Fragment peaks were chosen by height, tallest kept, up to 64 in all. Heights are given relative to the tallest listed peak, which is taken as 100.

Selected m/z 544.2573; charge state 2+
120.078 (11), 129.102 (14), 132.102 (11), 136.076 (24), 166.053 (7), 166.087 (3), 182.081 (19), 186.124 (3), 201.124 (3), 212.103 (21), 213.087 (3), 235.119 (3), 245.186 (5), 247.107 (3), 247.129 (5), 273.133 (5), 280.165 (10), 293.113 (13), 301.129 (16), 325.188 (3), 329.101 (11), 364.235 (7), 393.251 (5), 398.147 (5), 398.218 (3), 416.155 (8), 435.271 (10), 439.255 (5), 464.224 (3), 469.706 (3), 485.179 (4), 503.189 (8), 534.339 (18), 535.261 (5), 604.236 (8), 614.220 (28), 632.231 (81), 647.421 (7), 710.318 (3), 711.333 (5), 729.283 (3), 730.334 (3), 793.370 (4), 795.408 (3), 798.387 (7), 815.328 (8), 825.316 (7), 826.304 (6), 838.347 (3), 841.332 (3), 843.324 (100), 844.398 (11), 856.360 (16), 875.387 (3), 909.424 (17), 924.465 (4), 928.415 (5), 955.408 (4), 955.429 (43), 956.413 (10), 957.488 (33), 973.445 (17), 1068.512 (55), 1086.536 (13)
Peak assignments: 132.102 -> y1; 136.076 -> imm Y; 212.103 -> internal PN; 245.186 -> y2; 273.133 -> a2; 301.129 -> b2; 325.188 -> internal PNL; 398.147 -> b3-H2O; 416.155 -> b3; 439.255 -> y4-NH3; 469.706 -> b8-H2O++; 485.179 -> b4-H2O; 503.189 -> b4; 604.236 -> a5; 614.220 -> b5-H2O; 632.231 -> b5; 729.283 -> b6; 815.328 -> a7; 825.316 -> b7-H2O; 826.304 -> b7-NH3; 843.324 -> b7; 928.415 -> a8; 956.413 -> b8
Peptide call: HYDSEPNLL
Chance of being right: 99%
Modifications: none
Formula: C48H70N12O17
Calculated monoisotopic mass: 1086.4982 Da
Mass error: +1.7 ppm
Explained intensity: 48%
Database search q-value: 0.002
Organism: Homo sapiens
Measured neutral mass: 1086.500 Da
Residues whose order the peaks leave open: H1-Y2

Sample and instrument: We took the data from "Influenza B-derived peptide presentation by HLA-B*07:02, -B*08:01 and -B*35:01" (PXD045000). Sample organism: Homo sapiens. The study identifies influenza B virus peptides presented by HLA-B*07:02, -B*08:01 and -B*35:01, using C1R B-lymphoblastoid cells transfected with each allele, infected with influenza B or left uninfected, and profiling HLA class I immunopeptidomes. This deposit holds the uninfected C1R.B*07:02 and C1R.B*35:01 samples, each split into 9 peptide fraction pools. Recorded for this sample: strain: C1R.B*35:01; material: B-lymphoblastoid cells; genotype: transfected with HLA-B*35:01; treatment: uninfected; extract: HLA class I peptides immunopurified with W6/32 antibody; fraction: pool 7. Proteolytic digestion was not part of the sample preparation. Instrument: Q Exactive.